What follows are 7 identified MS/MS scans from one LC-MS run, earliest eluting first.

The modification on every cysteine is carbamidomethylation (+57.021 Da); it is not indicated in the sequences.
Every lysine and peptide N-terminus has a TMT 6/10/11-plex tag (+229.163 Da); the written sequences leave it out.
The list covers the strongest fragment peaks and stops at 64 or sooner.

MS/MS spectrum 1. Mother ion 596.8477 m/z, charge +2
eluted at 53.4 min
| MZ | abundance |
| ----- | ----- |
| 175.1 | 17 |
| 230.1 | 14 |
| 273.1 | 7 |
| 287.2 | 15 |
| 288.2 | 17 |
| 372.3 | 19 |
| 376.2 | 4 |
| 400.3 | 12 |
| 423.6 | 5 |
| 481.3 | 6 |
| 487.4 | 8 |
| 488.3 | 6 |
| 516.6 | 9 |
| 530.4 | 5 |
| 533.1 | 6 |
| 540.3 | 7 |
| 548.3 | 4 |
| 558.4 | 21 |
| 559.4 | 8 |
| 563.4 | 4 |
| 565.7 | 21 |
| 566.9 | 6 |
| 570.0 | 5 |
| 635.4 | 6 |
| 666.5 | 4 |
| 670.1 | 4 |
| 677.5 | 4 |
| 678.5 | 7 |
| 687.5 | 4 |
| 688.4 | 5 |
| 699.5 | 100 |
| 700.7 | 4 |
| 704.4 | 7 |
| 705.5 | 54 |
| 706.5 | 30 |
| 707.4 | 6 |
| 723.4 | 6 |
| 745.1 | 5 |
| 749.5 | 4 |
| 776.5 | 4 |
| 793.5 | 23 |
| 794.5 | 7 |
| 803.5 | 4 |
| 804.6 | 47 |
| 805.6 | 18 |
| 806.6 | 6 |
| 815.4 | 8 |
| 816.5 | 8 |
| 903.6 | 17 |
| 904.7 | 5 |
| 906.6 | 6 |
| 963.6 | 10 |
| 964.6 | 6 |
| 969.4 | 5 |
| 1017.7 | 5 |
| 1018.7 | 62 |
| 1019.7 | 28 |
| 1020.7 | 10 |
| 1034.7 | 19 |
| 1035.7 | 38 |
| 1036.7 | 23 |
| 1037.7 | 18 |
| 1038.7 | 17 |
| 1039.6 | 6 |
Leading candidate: GISAFVVDR
Match probability: 99%
Also possible: none close
Modifications: only the fixed ones
Calculated monoisotopic mass: 1191.6815 Da
Precursor error: -0.5 ppm
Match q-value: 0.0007
Identified fragments: 175.1: y1, 635.4: y5, 706.5: y6, 793.5: y7, 906.6: y8, 287.2: b1, 400.3: b2, 487.4: b3, 558.4: b4, 705.5: b5, 804.6: b6, 903.6: b7, 1018.7: b8, 687.5: b5-H2O, 530.4: a4, 677.5: a5, 372.3: a2 or y3-NH3, 559.4: b4 13C, 707.4: y6 13C, 794.5: y7 13C, 805.6: b6 13C, 904.7: b7 13C, 1019.7: b8 13C

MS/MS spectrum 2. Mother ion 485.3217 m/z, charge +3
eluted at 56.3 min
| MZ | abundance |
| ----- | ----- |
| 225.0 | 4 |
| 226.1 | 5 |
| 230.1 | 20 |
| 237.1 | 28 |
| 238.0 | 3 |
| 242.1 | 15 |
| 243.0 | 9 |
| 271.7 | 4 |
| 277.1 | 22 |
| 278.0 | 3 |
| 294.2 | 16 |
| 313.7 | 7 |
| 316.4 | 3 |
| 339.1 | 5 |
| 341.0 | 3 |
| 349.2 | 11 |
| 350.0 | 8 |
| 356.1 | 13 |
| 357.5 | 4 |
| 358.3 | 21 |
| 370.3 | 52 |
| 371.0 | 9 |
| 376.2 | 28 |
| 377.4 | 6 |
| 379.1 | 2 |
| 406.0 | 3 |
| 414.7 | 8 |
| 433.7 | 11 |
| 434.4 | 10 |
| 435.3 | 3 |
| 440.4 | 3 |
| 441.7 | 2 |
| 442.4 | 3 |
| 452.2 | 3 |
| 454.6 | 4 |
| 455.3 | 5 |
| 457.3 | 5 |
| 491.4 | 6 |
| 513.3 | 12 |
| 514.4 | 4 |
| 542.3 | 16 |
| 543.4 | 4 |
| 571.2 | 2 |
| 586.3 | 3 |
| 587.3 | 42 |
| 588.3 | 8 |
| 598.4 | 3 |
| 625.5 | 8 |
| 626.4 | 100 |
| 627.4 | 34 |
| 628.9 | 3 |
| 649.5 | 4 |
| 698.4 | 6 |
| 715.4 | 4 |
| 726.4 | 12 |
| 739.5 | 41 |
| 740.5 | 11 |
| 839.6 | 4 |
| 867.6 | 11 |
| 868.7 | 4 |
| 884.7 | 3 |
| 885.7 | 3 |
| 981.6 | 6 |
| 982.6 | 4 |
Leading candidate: LVAIIQNPK
Match probability: 99%
Also possible: none close
Modifications: only the fixed ones
Calculated monoisotopic mass: 1452.9434 Da
Precursor error: -0.1 ppm
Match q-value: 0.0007
Identified fragments: 376.2: y1, 237.1: y2++, 587.3: y3, 294.2: y3++, 715.4: y4, 414.7: y5++, 442.4: b2, 513.3: b3, 626.4: b4, 313.7: b4++, 739.5: b5, 370.3: b5++, 867.6: b6, 434.4: b6++, 981.6: b7, 491.4: b7++, 455.3: y2-H2O, 698.4: y4-NH3, 358.3: y4++ or y1-H2O, 377.4: y1 13C, 514.4: b3 13C, 588.3: y3 13C, 627.4: b4 13C, 740.5: b5 13C, 868.7: b6 13C, 982.6: b7 13C

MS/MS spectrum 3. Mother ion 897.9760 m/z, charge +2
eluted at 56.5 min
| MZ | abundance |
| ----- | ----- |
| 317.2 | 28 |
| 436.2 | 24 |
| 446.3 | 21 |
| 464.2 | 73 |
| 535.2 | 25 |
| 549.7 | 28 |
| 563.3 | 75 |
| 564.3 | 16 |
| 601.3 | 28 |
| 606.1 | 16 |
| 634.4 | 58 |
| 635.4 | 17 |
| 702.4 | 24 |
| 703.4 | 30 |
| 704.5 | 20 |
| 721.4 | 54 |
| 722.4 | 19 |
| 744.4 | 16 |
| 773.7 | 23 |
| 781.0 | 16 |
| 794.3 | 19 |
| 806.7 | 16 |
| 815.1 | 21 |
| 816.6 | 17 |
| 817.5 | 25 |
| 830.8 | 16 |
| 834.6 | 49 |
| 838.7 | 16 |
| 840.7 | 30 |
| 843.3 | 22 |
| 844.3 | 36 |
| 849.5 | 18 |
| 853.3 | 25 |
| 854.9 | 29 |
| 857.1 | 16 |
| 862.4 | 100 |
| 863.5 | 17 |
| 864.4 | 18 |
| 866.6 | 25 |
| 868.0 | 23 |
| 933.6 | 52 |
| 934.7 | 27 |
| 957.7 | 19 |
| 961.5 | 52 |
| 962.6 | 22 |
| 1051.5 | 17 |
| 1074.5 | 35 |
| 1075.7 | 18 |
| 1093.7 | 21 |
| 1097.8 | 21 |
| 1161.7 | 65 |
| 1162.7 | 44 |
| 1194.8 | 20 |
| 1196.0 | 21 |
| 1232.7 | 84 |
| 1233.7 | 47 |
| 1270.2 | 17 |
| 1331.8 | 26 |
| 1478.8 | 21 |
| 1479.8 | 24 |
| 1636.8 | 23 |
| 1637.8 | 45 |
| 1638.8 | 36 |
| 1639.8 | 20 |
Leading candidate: SFVASLVCTPQGGSR
Match probability: 99%
Also possible: none close
Modifications: only the fixed ones
Calculated monoisotopic mass: 1793.9297 Da
Precursor error: +4.3 ppm
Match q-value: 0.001
Identified fragments: 601.3: y6, 702.4: y7, 862.4: y8, 961.5: y9, 1074.5: y10, 1161.7: y11, 1232.7: y12, 1331.8: y13, 1478.8: y14, 317.2: b1, 464.2: b2, 563.3: b3, 634.4: b4, 721.4: b5, 834.6: b6, 933.6: b7, 1093.7: b8, 1194.8: b9, 446.3: b2-H2O, 703.4: b5-H2O, 816.6: b6-H2O, 436.2: a2, 535.2: a3, 564.3: b3 13C, 635.4: b4 13C, 722.4: b5 13C, 863.5: y8 13C, 934.7: b7 13C, 962.6: y9 13C, 1075.7: y10 13C, 1162.7: y11 13C, 1233.7: y12 13C, 1479.8: y14 13C

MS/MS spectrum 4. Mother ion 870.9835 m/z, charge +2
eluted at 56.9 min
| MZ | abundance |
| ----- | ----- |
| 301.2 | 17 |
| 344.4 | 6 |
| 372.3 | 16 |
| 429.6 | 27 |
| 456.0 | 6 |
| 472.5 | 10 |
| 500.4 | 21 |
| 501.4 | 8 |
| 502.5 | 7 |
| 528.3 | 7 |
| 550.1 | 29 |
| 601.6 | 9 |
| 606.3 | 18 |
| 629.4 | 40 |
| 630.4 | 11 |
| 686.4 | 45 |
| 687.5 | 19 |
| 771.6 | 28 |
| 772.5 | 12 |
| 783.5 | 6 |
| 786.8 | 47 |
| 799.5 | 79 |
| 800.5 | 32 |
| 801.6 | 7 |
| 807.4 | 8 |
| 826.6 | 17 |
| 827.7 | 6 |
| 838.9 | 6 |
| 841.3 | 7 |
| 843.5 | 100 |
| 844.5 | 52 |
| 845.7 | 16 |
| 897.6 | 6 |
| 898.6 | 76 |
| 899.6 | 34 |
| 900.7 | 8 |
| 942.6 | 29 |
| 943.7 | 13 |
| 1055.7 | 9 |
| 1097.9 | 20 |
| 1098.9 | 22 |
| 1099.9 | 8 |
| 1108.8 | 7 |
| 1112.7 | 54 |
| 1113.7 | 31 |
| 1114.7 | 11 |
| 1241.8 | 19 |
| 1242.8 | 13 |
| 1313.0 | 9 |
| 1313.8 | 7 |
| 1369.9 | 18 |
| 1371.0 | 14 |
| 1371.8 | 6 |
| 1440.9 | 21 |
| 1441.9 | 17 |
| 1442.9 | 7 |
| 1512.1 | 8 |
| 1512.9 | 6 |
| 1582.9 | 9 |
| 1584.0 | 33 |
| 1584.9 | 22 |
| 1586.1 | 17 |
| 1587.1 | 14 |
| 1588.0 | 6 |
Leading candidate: AAGAEGLVPLMQQAR
Match probability: 99%
Also possible: none close
Modifications: only the fixed ones
Calculated monoisotopic mass: 1739.9555 Da
Precursor error: -1.8 ppm
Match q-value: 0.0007
Identified fragments: 843.5: y7, 942.6: y8, 1055.7: y9, 528.3: y9++, 1112.7: y10, 1241.8: y11, 1369.9: y13, 1440.9: y14, 301.2: b1, 372.3: b2, 500.4: b4, 629.4: b5, 686.4: b6, 799.5: b7, 898.6: b8, 1108.8: b10, 826.6: y7-NH3, 344.4: a2, 771.6: a7, 501.4: b4 13C, 630.4: b5 13C, 687.5: b6 13C, 800.5: b7 13C, 827.7: y7-NH3 13C, 844.5: y7 13C, 899.6: b8 13C, 943.7: y8 13C, 1113.7: y10 13C, 1242.8: y11 13C, 1371.0: y13 13C, 1441.9: y14 13C

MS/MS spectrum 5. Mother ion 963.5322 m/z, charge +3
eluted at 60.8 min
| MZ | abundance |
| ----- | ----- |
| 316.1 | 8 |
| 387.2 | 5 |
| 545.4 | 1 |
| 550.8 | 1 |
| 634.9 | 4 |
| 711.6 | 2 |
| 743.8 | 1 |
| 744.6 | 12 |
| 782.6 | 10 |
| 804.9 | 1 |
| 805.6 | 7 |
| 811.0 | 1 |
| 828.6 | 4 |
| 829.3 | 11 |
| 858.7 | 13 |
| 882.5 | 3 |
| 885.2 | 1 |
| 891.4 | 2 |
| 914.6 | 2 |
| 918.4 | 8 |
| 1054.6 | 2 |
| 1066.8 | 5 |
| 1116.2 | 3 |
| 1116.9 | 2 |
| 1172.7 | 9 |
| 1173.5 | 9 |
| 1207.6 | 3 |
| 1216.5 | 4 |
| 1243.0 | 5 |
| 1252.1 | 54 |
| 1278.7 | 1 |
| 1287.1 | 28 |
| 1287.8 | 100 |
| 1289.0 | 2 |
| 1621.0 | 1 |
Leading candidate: FVGKPLPAPPADDAPAEVISAAPAE
Match probability: 90%
Also possible: none close
Modifications: only the fixed ones
Calculated monoisotopic mass: 2887.5737 Da
Precursor error: +0.4 ppm
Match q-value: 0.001
Identified fragments: 316.1: y3, 387.2: y4, 545.4: y6, 1054.6: y11, 634.9: b8++, 882.5: b13++, 918.4: b14++, 1066.8: b17++, 1116.2: b18++, 1172.7: b19++, 1216.5: b20++, 1252.1: b21++, 1287.1: b22++, 1243.0: b21-H2O++

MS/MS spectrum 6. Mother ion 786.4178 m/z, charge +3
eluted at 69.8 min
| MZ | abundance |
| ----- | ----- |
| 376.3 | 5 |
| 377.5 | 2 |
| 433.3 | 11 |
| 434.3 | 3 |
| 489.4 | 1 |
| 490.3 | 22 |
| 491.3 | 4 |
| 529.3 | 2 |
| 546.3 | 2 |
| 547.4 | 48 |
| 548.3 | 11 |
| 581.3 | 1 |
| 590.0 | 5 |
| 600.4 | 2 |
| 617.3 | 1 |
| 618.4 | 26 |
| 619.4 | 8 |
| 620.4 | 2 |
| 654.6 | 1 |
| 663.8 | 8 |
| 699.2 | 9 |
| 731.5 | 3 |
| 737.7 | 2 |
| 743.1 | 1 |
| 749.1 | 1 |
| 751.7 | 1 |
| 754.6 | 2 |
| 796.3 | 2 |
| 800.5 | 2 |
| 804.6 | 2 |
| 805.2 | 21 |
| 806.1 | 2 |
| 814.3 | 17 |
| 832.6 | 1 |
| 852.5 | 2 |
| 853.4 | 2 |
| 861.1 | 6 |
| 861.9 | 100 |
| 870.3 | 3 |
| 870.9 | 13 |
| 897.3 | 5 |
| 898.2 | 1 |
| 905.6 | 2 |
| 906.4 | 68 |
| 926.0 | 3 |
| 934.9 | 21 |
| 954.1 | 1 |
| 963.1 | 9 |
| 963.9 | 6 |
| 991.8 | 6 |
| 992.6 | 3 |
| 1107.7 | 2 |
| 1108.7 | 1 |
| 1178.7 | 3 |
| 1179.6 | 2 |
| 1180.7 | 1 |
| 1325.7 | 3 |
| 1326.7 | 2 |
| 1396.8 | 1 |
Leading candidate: FLESSGGAEAFAETLAGGGK
Match probability: 99%
Also possible: none close
Modifications: only the fixed ones
Calculated monoisotopic mass: 2356.2316 Da
Precursor error: -0.0 ppm
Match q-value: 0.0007
Identified fragments: 376.3: y1, 433.3: y2, 547.4: y4, 618.4: y5, 731.5: y6, 619.4: b3, 1178.7: b10, 590.0: b10++, 1325.7: b11, 699.2: b12++, 814.3: b14++, 870.9: b15++, 906.4: b16++, 963.1: b18++, 991.8: b19++, 529.3: y4-H2O, 600.4: y5-H2O, 861.1: y17-H2O++, 805.2: b14-H2O++, 490.3: y3 or b2, 861.9: b15-H2O++ or b15-NH3++, 934.9: y18++ or b17++, 377.5: y1 13C, 434.3: y2 13C, 548.3: y4 13C, 620.4: b3 13C, 1326.7: b11 13C

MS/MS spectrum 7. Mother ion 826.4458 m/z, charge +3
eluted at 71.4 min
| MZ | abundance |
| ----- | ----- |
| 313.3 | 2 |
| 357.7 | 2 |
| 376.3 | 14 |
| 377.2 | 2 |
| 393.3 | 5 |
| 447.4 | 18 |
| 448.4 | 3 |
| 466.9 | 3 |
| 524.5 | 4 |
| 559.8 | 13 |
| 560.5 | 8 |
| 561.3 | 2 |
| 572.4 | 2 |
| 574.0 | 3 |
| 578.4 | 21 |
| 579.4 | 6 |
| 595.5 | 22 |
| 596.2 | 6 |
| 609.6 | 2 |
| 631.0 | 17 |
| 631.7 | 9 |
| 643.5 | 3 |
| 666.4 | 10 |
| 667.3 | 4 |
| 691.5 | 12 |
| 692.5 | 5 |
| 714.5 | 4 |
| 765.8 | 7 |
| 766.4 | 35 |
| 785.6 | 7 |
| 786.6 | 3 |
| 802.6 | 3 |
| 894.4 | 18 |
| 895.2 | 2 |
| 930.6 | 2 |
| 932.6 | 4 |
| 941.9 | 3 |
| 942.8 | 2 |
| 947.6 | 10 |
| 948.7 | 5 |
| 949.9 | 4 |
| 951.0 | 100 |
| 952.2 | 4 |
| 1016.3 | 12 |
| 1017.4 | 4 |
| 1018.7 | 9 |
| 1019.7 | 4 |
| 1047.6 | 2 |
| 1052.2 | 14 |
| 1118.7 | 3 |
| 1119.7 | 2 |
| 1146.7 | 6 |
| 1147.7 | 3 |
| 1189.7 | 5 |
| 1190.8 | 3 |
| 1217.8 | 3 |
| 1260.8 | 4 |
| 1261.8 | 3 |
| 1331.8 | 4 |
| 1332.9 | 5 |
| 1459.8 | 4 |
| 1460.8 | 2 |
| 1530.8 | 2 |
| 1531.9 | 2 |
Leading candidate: AAAEAAAFDAAAAQAQQLMAK
Match probability: 99%
Also possible: none close
Modifications: only the fixed ones
Calculated monoisotopic mass: 2476.3150 Da
Precursor error: +0.2 ppm
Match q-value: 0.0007
Identified fragments: 376.3: y1, 447.4: y2, 578.4: y3, 691.5: y4, 947.6: y6, 1018.7: y7, 1146.7: y8, 574.0: y8++, 1217.8: y9, 572.4: b4, 643.5: b5, 714.5: b6, 785.6: b7, 932.6: b8, 1047.6: b9, 1118.7: b10, 559.8: b10++, 1189.7: b11, 595.5: b11++, 1260.8: b12, 631.0: b12++, 1331.8: b13, 666.4: b13++, 1459.8: b14, 1530.8: b15, 894.4: b17++, 1016.3: b19++, 560.5: y3-H2O, 802.6: y5-NH3, 930.6: y6-NH3, 377.2: y1 13C, 448.4: y2 13C, 579.4: y3 13C, 692.5: y4 13C, 786.6: b7 13C, 948.7: y6 13C, 1019.7: y7 13C, 1119.7: b10 13C, 1147.7: y8 13C, 1190.8: b11 13C, 1261.8: b12 13C, 1460.8: b14 13C, 1531.9: b15 13C

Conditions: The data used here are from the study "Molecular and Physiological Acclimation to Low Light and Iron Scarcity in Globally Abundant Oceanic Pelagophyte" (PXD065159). Species sampled: Pelagomonas calceolata. Recorded for this sample: strain: CCMP1756; material: cells; medium: Aquil synthetic seawater; mixed conditions: iron replete, deplete and resupply at high and low light, day and night, plus pooled reference; fraction: 3. The digesting enzyme was trypsin. Recorded with CID fragmentation (instrument: LTQ Orbitrap Velos). Low-resolution MS/MS; allow 0.5 m/z on fragment masses.